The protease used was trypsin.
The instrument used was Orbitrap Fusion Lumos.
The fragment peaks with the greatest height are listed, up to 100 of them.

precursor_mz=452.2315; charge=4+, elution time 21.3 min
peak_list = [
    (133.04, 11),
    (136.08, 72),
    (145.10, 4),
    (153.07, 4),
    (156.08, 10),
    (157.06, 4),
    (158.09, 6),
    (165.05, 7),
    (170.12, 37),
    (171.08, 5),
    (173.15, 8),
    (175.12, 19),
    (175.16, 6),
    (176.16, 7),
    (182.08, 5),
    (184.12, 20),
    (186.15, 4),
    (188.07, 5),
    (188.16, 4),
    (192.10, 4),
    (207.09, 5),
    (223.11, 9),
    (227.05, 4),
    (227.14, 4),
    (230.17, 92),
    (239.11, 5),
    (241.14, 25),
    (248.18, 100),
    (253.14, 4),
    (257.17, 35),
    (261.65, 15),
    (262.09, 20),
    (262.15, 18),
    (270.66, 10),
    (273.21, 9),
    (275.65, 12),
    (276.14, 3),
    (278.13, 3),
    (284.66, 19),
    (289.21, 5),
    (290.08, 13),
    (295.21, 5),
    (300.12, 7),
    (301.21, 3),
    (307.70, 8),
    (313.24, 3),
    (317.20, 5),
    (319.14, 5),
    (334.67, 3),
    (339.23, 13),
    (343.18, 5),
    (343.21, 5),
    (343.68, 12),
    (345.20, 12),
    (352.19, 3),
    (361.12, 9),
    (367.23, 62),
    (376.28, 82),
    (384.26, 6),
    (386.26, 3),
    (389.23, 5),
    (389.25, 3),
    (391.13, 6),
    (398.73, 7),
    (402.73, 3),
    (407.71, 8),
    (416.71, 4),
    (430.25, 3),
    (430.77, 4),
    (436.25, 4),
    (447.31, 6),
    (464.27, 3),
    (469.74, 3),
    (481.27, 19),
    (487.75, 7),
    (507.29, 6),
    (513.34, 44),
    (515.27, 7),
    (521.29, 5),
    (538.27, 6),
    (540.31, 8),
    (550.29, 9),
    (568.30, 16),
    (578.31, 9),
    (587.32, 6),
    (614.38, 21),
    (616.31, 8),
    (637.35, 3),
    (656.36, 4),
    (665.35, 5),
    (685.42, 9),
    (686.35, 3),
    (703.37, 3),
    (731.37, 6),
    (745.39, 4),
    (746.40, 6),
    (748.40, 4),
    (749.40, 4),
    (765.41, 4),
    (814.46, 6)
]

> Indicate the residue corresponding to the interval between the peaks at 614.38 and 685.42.
It works out to 71.04, which fits alanine (A) (residue mass 71.04).

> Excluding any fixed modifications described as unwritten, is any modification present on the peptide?
Yes. The peptide carries the following: a TMT 6/10/11-plex tag on the N-terminus, carbamidomethylation on C6 and a TMT 6/10/11-plex tag on K11.

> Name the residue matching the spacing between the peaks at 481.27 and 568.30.
Spacing 87.03 -> serine (S), residue mass 87.03.

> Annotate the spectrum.
y1 +K(tmt) at 376.28, y2 +H at 513.34, y2++ at 257.17, y3 +T at 614.38, y3++ at 307.70, y4 +A at 685.42, y4++ at 343.21, y5 +E at 814.46, y6++ +C(cam) at 487.75, y7++ +T at 538.27, b1 +(tmt)-H at 367.23, b1++ at 184.12, b2 +N at 481.27, b2++ at 241.14, b3 +S at 568.30, b3++ at 284.66, b4 +Y at 731.37, b5++ +T at 416.71, y5-H2O++ at 398.73, b3-H2O at 550.29, b3-H2O++ at 275.65, b3-NH3++ at 276.14, b5-H2O++ at 407.71, a1 at 339.23, a3 at 540.31, a4 at 703.37, int TH at 239.11, int TC(cam) at 262.09, int C(cam)E at 290.08, int C(cam)EA at 361.12, int TC(cam)E at 391.13, immonium C(cam) at 133.04, immonium Y at 136.08, tag ion at 230.17

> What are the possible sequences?
(tmt)-HNSYTC(cam)EATHK(tmt) 99%

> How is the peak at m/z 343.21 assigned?
The ion y4++ gives the peak at m/z 343.21; it corresponds to the last 4 residues (ATHK), charge 2+.

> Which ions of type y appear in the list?
y1, y2, y3, y4, y5, y6 and y7.

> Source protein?
Immunoglobulin kappa constant (Igkc, P01837), residues 82 to 92; it is shared, with other genes numbering 13.